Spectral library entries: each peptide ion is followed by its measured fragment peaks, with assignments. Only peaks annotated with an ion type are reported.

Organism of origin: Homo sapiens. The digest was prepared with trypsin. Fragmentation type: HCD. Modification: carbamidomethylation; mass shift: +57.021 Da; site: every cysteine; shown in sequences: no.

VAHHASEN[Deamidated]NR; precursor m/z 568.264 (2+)
102.055: 4 "E immonium" | 110.071: 58 "H immonium" | 112.087: 8 "R-NH3 immonium" |
175.119: 14 "y1" | 209.103: 13 "int AH" | 247.130: 2 "int HH-CO" |
272.134: 9 "y2-NH3" | 275.125: 13 "int HH" | 289.161: 100 "y2" |
308.171: 41 "b3" | 346.162: 3 "int AHH" | 404.191: 8 "y3" |
405.678: 2 "y7-H2O^2+" | 414.683: 26 "y7^2+" | 417.236: 11 "a4" |
445.232: 8 "b4" | 483.211: 38 "y8^2+" | 516.266: 6 "b5" |
518.734: 6 "y9^2+" | 533.233: 2 "y4" | 559.258: 4 "prec-H2O^2+" |
620.263: 14 "y5" | 691.300: 34 "y6" | 811.328: 2 "y7-NH3" |
828.358: 34 "y7" | 847.371: 11 "b8" | 965.417: 2 "y8"
Confidence: 0.99